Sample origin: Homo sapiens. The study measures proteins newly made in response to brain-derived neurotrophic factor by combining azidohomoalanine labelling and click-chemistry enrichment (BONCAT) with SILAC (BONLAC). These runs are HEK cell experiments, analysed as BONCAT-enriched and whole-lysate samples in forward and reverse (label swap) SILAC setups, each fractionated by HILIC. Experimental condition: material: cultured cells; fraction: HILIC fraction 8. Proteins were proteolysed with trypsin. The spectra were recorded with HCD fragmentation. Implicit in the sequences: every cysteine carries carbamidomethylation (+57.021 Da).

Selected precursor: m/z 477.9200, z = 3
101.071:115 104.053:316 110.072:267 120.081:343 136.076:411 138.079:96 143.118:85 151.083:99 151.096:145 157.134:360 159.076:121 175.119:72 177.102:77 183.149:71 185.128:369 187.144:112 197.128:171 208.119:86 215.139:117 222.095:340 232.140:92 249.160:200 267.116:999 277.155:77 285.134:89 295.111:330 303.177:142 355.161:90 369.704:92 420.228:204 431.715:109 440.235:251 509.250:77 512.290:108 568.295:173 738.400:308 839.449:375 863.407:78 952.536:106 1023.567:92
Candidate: MYIALTGLQHAGR isolated at M+1 - 90%
Modified residues: none; Bonds covered: 10 of 12; Protein's organism: Homo sapiens; Measured neutral mass: 1430.738 Da (M+1 peak)
Fragment annotation: imm Q (101.071) | imm M (104.053) | imm H (110.072) | imm Y (136.076) | int(IA-CO) (157.134) | int(TG) (159.076) | y1 (175.119) | int(IA) (185.128) | int(LT-CO) (187.144) | int(LT-H2O) (197.128) | int(LT) (215.139) | y2 (232.140) | int(YI-CO) (249.160) | a2 (267.116) | int(YI) (277.155) | b2 (295.111) | y3 (303.177) | y7++ (369.704) | y8++ (420.228) | y4 (440.235) | y10++ (512.290) | y5 (568.295) | y7 (738.400) | y8 (839.449) | y9 (952.536) | y10 (1023.567)